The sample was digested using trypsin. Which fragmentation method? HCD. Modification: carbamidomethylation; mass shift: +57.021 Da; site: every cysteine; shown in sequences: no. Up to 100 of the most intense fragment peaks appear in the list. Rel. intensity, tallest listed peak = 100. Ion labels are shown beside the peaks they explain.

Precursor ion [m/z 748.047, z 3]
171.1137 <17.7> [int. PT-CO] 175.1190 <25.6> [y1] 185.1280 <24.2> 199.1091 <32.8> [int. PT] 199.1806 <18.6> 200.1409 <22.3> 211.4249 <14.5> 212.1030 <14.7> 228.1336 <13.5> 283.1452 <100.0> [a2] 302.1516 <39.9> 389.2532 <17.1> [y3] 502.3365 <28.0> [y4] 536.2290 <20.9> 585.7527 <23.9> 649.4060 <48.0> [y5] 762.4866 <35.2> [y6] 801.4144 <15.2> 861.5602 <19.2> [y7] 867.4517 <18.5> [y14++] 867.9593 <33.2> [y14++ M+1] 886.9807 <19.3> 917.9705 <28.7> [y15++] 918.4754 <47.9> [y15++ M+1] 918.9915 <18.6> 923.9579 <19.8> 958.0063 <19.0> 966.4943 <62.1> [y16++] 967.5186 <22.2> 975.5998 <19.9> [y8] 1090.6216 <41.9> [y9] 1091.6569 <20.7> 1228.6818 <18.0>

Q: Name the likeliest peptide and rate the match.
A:
  YFPTFEETHDNVIFIITR, high, 99%

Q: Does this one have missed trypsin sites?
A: Zero.

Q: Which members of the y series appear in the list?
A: y1, y3, y4, y5, y6, y7, y8, y9, y14, y15 and y16.